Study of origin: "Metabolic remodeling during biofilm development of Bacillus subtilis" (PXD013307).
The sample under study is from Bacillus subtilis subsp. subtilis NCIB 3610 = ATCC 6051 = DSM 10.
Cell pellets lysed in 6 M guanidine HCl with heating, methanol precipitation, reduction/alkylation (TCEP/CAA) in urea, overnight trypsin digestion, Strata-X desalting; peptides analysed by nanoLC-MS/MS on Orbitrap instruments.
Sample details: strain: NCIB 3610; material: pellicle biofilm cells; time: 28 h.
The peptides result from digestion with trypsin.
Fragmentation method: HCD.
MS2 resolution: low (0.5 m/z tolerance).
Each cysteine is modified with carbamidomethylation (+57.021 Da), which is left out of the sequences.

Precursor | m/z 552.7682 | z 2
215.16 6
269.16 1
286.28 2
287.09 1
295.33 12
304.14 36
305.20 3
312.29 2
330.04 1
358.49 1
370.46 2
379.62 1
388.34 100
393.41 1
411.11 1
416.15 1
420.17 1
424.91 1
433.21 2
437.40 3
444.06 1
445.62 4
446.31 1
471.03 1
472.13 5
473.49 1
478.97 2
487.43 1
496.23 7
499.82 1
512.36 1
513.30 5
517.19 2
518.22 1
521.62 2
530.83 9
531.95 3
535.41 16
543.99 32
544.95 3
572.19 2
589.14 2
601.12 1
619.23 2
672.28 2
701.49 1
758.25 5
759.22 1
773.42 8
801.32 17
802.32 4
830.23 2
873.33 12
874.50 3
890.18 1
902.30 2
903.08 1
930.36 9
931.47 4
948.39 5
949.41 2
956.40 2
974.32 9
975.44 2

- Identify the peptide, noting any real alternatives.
  #1 LTDGEREER	almost certain

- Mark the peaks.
  304.14 = y2; 589.14 = y4; 295.33 = y4^2; 388.34 = y6^2; 445.62 = y7^2; 496.23 = y8^2; 215.16 = b2; 672.28 = b6; 801.32 = b7; 930.36 = b8; 572.19 = y4-17; 758.25 = y6-17; 873.33 = y7-17; 974.32 = y8-17; 773.42 = a7; 902.30 = a8; 543.99 = p-18^2; 759.22 = y6-17 iso1; 802.32 = b7 iso1; 874.50 = y7-17 iso1; 931.47 = b8 iso1; 975.44 = y8-17 iso1

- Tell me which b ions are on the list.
  b2, b6, b7 and b8.

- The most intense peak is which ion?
  That's y6^2 at m/z 388.34, in other words the last 6 residues (GEREER), charge 2+.